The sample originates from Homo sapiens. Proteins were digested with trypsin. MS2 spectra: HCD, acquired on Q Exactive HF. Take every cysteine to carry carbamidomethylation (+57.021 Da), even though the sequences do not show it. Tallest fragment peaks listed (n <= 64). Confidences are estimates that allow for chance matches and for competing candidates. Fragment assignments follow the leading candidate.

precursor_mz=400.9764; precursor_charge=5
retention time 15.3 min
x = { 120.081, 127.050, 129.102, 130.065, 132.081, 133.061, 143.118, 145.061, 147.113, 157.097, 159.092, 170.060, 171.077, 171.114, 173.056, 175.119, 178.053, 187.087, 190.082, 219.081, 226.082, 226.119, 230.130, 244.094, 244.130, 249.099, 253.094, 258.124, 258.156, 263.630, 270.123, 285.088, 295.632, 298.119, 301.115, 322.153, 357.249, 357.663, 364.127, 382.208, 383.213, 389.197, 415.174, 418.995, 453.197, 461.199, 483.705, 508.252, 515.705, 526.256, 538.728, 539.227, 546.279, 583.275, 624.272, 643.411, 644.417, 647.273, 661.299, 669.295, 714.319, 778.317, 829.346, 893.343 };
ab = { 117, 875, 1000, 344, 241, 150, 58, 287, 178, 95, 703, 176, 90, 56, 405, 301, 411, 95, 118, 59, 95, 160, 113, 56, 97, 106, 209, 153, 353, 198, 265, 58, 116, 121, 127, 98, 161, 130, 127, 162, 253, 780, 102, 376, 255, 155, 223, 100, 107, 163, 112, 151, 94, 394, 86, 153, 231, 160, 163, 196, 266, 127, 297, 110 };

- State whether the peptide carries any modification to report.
  Reportable modification: yes; oxidation on M15.

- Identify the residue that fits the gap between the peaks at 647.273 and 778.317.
  They sit 131.044 apart, and that matches methionine (M) (residue mass 131.040).

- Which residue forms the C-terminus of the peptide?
  Arginine, R.

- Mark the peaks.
  389.197 y3-CH4SO | 159.092 immonium W | 583.275 y5-CH4SO | 258.156 y2-CH4SO | 175.119 y1 | 829.346 y7-CH4SO | 714.319 y6-CH4SO | 453.197 y3 | 483.705 y8-CH4SO++ | 263.630 y4-CH4SO++ | 669.295 b11-NH3++ | 526.256 y4-CH4SO | 647.273 y5 | 778.317 y6 | 295.632 y4++ | 893.343 y7 | 515.705 y8++ | 322.153 y2 | 143.118 a2 | 171.114 b2

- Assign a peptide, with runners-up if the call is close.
  #1 IGDQWDKQHDMGHMM(ox)R (85%)
#2 IGDQWDKQHDMGHM(ox)MR (15%)
Positional isomers that this scan does not fully resolve.